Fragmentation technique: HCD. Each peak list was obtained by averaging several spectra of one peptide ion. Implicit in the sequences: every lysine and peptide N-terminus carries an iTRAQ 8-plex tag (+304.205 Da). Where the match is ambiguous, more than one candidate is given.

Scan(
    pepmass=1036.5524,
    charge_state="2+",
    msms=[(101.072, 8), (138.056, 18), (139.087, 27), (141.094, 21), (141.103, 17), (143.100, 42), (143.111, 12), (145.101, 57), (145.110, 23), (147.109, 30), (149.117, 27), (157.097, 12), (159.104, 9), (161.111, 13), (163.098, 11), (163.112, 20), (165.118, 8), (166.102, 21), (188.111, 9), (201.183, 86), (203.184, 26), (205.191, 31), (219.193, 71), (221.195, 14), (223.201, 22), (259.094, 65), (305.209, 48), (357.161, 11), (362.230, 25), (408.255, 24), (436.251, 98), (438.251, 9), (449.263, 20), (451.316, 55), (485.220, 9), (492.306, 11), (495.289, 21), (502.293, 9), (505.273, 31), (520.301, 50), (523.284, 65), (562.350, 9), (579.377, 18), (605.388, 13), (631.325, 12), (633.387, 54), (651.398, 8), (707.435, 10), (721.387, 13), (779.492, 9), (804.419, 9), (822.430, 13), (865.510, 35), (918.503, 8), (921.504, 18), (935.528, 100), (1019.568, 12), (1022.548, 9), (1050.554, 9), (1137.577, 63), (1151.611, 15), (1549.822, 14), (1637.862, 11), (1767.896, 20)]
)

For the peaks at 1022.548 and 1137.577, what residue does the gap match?
The separation is 115.029, consistent with aspartate (D) at residue mass 115.027.

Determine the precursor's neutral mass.
2071.090 Da [(m/z − 1.00728) × 2].

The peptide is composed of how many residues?
The peptide is 13 residues long.

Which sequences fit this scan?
{"MSPTTVTDPMQQK": "firm, 99%"}

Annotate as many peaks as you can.
935.53 [y5] | 436.25 [b1] | 523.28 [b2] | 1137.58 [b8] | 451.32 [y1] | 305.21 [intact tag] | 505.27 [b2-H2O] | 408.26 [a1] | 495.29 [a2] | 921.50 [b6] | 579.38 [y2] | 1151.61 [y7] | 1549.82 [y11] | 822.43 [b5] | 721.39 [b4] | 357.16 [internal PMQ] | 707.44 [y3] | 562.35 [y2-NH3] | 804.42 [b5-H2O] | 1022.55 [b7] | 485.22 [internal PMQQ] | 1050.55 [y6] | 918.50 [y5-NH3] | 101.07 [Imm-Q]

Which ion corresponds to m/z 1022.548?
m/z 1022.548: b7, the first 7 residues (MSPTTVT), charge 1+.

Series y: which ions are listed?
y1, y2, y3, y5, y6, y7 and y11.

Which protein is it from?
Membrane protein insertase YidC (yidC, P25714), residues 481 to 493.

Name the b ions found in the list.
b1, b2, b4, b5, b6, b7 and b8.